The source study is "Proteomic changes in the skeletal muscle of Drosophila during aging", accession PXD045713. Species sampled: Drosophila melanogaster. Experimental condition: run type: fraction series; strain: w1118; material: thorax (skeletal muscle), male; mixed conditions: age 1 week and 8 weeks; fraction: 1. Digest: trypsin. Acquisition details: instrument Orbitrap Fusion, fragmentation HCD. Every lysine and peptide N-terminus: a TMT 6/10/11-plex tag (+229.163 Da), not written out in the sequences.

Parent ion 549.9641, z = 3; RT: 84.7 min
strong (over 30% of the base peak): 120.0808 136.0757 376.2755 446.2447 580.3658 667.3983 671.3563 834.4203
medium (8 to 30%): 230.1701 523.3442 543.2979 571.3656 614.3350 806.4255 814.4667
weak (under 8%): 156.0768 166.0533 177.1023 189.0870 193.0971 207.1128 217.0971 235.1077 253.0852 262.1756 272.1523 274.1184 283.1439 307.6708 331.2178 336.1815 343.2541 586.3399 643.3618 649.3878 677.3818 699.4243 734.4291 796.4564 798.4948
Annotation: 376.2755 [y1], 523.3442 [y2], 262.1756 [y2^2], 580.3658 [y3], 667.3983 [y4], 814.4667 [y5], 331.2178 [b1], 446.2447 [b2], 543.2979 [b3], 614.3350 [b4], 671.3563 [b5], 834.4203 [b6], 649.3878 [y4-H2O], 796.4564 [y5-H2O], 586.3399 [a4], 643.3618 [a5], 806.4255 [a6], 207.1128 [internal-FS-CO], 217.0971 [internal-FS-H2O], 235.1077 [internal-FS], 120.0808 [F immonium], 136.0757 [Y immonium], 230.1701 [intact tag]
Best match: TDPAGYFSGFK (confidence 99%)
PTMs: only the fixed ones
Calculated monoisotopic mass: 1646.8710 Da
Precursor mass error: -0.3 ppm
Share of listed intensity explained: 91%
Protein's organism: Drosophila melanogaster
Residues whose order the peaks leave open: none